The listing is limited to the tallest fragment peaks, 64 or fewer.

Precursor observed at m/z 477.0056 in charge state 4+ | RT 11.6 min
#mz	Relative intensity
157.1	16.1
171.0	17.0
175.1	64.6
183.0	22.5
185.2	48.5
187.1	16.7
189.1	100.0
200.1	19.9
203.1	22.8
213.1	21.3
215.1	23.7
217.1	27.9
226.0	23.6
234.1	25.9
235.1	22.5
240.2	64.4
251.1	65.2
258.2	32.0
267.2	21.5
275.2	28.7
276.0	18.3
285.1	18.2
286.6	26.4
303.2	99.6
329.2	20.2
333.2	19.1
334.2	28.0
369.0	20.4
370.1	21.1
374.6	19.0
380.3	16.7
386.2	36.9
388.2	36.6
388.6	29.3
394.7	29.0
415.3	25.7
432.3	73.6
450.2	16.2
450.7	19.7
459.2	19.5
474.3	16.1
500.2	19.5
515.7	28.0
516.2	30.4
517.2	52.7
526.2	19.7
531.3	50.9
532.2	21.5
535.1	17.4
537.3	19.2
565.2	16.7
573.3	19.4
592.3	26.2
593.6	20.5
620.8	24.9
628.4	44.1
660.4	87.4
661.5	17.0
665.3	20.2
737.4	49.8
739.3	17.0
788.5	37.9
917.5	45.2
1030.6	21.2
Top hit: IHHEMQVLEKEVEKR - 99%
Elemental formula: C82H137N25O25S
Monoisotopic mass: 1903.9938 Da
Share of listed intensity explained: 45%
Cleavages seen: 12 of 14
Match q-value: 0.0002
Source protein: Mediator of RNA polymerase II transcription subunit 4 (MED4, Q9NPJ6)
Organism: Homo sapiens
Residues the ladder does not order: I1-H2, M5-Q6
Interpreted peaks:
157.1	y(1)-H2O
175.1	y(1)
251.1	b(2)
285.1	y(2)-H2O
303.2	y(2)
370.1	b(3)-H2O
388.2	b(3)
388.6	b(6) 2+
394.7	y(6) 2+
432.3	y(3)
459.2	y(7) 2+
516.2	y(8) 2+
517.2	b(4)
531.3	y(4)
532.2	y(4) M+1
565.2	y(9) 2+
660.4	y(5)
661.5	y(5) M+1
737.4	b(12) 2+
788.5	y(6)
917.5	y(7)
1030.6	y(8)

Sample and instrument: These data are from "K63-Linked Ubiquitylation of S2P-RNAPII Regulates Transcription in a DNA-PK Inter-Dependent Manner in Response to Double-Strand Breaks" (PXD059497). Sample source (organism): Homo sapiens. Sample conditions: strain: U2OS; material: cell lysate immunoprecipitate; treatment: neocarzinostatin; time: 2 h; antibody: S2P-RNAPII; extract: immunoprecipitation, on-bead digestion. The protease used was trypsin. Spectra were recorded on Orbitrap Fusion Lumos using HCD fragmentation. Fragment m/z values are accurate only to about 0.5.